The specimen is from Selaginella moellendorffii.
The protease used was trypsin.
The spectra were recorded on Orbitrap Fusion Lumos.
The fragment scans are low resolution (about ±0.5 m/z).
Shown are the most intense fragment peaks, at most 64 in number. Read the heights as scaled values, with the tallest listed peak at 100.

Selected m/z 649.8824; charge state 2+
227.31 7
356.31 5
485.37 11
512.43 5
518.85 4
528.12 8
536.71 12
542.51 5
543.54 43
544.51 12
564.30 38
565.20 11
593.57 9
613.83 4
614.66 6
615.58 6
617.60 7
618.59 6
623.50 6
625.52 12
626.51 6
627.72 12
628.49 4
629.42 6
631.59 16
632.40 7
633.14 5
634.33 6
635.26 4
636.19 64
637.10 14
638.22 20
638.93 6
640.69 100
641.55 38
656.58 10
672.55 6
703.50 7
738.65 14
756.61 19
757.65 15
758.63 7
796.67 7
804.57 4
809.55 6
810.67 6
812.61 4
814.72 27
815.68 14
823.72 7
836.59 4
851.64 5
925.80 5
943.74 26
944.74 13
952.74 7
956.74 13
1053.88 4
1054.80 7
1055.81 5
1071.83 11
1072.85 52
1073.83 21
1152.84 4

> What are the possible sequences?
ILEEGTLPSIVK (0.99)

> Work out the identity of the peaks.
b(2) 227.31
b(3) 356.31
b(4) 485.37
b(5) 542.51
y(5) 543.54
y(5) isotope 544.51
y(11)^2 593.57
a(6) 615.58
b(6)-H2O 625.52
b(6)-H2O isotope 626.51
precursor-H2O^2 640.69
y(6) 656.58
b(7)-H2O 738.65
b(7) 756.61
y(7) 757.65
y(7) isotope 758.63
y(8)-H2O 796.67
y(8) 814.72
y(8) isotope 815.68
y(9)-H2O 925.80
y(9) 943.74
y(9) isotope 944.74
b(10) 1053.88
y(10)-H2O 1054.80
y(10) 1072.85
y(10) isotope 1073.83
b(11) 1152.84

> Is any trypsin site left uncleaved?
No.

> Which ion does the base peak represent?
For m/z 640.69, the assignment is precursor-H2O^2: the whole peptide after loss of water.

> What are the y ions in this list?
y5, y6, y7, y8, y9, y10 and y11.